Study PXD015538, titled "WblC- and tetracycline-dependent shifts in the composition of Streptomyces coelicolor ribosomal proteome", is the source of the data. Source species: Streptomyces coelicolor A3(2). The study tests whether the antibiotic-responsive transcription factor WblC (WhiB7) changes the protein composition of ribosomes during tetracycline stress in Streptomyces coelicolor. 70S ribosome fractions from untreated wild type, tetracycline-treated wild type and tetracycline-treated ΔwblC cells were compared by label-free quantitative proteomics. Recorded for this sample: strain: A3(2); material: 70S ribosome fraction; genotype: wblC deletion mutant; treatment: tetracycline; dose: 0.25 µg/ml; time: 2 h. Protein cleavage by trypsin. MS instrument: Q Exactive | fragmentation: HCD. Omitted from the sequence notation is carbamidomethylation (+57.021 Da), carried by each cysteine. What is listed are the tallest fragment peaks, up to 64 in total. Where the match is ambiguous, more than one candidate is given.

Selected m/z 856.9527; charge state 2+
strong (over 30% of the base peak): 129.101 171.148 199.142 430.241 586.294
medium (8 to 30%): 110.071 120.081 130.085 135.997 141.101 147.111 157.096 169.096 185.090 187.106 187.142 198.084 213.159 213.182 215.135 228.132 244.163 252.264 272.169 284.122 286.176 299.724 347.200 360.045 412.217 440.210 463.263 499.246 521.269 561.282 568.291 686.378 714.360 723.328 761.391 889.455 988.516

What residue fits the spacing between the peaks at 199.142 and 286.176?
The observed gap, 87.034, agrees with the residue mass of serine (S), 87.032.

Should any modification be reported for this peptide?
Negative.

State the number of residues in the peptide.
It contains 16 residues.

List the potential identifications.
VVSPADGVVQSIMPWK - very strong

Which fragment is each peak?
147.111 -> y(1); 430.241 -> y(3); 561.282 -> y(4); 761.391 -> y(6); 889.455 -> y(7); 988.516 -> y(8); 714.360 -> y(13)^2; 199.142 -> b(2); 286.176 -> b(3); 129.101 -> y(1)-H2O; 130.085 -> y(1)-NH3; 171.148 -> a(2); 284.122 -> PAD internal; 440.210 -> PADGV internal